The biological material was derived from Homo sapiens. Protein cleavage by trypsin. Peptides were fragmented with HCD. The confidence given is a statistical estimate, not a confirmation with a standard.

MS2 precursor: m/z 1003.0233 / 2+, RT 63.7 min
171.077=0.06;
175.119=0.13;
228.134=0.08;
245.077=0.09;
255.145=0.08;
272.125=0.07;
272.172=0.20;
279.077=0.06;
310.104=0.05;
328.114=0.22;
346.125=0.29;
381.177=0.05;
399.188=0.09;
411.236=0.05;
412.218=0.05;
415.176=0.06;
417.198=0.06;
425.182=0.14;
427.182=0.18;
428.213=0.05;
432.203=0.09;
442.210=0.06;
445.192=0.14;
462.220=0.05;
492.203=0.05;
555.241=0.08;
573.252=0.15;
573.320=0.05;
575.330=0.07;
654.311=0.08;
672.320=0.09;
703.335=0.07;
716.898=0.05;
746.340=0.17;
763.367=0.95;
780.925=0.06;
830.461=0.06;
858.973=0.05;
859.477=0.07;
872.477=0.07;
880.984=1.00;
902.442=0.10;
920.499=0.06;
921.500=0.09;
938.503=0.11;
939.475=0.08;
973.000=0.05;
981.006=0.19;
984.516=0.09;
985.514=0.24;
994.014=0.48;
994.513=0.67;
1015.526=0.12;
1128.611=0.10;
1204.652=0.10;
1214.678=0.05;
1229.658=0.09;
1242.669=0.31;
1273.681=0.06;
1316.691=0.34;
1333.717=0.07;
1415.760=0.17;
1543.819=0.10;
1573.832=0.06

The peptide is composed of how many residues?
The peptide is 17 residues long.

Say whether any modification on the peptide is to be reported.
Yes, as follows: carbamidomethylation on C15.

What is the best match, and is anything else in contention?
- EDTVQVSTLLRPPHC(cam)PR 0.99

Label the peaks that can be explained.
- 175.119: y1
- 228.134: int VQ
- 245.077: b2
- 255.145: y2-NH3
- 272.172: y2
- 328.114: b3-H2O
- 346.125: b3
- 415.176: y3-NH3
- 417.198: a4
- 427.182: b4-H2O
- 432.203: y3
- 445.192: b4
- 492.203: int PPHC(cam)
- 555.241: b5-H2O
- 573.252: b5
- 573.320: y9^2+
- 654.311: b6-H2O
- 672.320: b6
- 716.898: y12^2+
- 746.340: y6-NH3
- 763.367: y6
- 780.925: y13^2+
- 830.461: y14^2+
- 872.477: y15-NH3^2+
- 880.984: y15^2+
- 902.442: y7-NH3
- 938.503: y16^2+
- 994.014: p-H2O^2+
- 994.513: p-NH3^2+
- 1015.526: y8-NH3
- 1128.611: y9-NH3
- 1214.678: a11
- 1229.658: y10-NH3
- 1242.669: b11
- 1316.691: y11-NH3
- 1333.717: y11
- 1415.760: y12-NH3
- 1543.819: y13-NH3
- 1573.832: b14

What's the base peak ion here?
At m/z 880.984: y15^2+, corresponding to the last 15 residues (TVQVSTLLRPPHCPR), charge 2+.